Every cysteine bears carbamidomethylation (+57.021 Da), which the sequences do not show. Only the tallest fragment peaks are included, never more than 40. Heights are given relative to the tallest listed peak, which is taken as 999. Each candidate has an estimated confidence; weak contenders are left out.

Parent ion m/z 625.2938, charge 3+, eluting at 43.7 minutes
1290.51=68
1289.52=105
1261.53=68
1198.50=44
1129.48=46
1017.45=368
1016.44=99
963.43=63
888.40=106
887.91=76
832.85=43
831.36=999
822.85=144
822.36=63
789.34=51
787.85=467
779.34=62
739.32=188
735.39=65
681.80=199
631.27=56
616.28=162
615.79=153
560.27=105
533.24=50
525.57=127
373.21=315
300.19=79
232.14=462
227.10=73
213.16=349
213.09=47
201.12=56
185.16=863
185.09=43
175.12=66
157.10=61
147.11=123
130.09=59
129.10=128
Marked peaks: 129.10 (y1-H2O); 130.09 (y1-NH3); 147.11 (y1); 157.10 (int SP-CO); 185.09 (int SP); 185.16 (a2); 201.12 (int IS); 213.09 (int PD); 213.16 (b2); 227.10 (int PE); 300.19 (b3); 373.21 (y3); 525.57 (y13³⁺); 533.24 (y4); 681.80 (y11²⁺); 739.32 (y12²⁺); 779.34 (y13-NH3²⁺); 787.85 (y13²⁺); 822.36 (y14-H2O²⁺); 822.85 (y14-NH3²⁺); 831.36 (y14²⁺); 887.91 (y15²⁺); 888.40 (y15²⁺ M+1)
Likeliest peptide: VISPDTTERNNNCPEK (prob. 99%)
Modified residues: only the fixed ones; Formula: C75H124N24O30S; Explained intensity: 70%; Cleavages seen: 8 of 15; Protein match: Collagen alpha-2(VI) chain (COL6A2, P12110); Protein positions: 25-40; Order not shown by the fragments: T6-N12, P14-E15

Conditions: The biological source of the sample is Homo sapiens. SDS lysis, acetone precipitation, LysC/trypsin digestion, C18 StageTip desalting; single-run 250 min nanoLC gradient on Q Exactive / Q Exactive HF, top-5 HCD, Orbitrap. Recorded for this sample: material: high-grade serous ovarian tumour tissue; clinical group: high-grade serous ovarian cancer. Method used for fragmentation: HCD.